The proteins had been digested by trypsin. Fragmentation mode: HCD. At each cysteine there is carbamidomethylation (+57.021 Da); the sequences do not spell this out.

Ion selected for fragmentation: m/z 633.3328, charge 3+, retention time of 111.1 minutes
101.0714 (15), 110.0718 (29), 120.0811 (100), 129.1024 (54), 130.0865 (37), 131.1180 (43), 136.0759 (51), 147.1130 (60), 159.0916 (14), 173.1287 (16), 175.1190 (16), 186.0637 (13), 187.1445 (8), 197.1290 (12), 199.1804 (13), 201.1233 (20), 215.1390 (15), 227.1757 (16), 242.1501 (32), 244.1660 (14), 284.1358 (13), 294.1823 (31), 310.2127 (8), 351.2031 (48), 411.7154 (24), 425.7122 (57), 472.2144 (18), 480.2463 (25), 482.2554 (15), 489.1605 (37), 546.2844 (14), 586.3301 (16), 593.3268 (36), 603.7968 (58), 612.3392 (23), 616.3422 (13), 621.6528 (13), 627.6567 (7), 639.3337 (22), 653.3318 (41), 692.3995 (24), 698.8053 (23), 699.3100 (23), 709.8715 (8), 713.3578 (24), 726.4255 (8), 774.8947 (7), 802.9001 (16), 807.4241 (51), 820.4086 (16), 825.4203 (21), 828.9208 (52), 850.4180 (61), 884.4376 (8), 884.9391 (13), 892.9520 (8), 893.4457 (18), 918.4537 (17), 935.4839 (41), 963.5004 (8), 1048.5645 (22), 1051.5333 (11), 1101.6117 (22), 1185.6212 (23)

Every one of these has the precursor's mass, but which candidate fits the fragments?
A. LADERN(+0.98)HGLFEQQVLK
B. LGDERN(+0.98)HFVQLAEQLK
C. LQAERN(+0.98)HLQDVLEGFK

Which one? C, LQAERN(+0.98)HLQDVLEGFK. Matched b and y ions per candidate: 3 for A, 2 for B and 23 for C.

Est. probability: 99%
Explained peaks: 101.0714 -> imm. Q, 110.0718 -> imm. H, 120.0811 -> imm. F, 129.1024 -> y1-H2O, 130.0865 -> y1-NH3, 147.1130 -> y1, 242.1501 -> b2, 294.1823 -> y2, 351.2031 -> y3, 425.7122 -> b7^2+, 472.2144 -> internal AERN(+0.98), 480.2463 -> y4, 482.2554 -> b8^2+, 546.2844 -> b9^2+, 593.3268 -> y5, 603.7968 -> b10^2+, 627.6567 -> precursor-NH3^3+, 653.3318 -> b11^2+, 692.3995 -> y6, 709.8715 -> b12^2+, 713.3578 -> b6, 802.9001 -> b14^2+, 807.4241 -> y7, 820.4086 -> y14-NH3^2+, 828.9208 -> y14^2+, 850.4180 -> b7, 884.4376 -> y15-NH3^2+, 884.9391 -> y15-NH3^2+ iso1, 892.9520 -> y15^2+, 918.4537 -> y8-NH3, 935.4839 -> y8, 963.5004 -> b8, 1048.5645 -> y9, 1185.6212 -> y10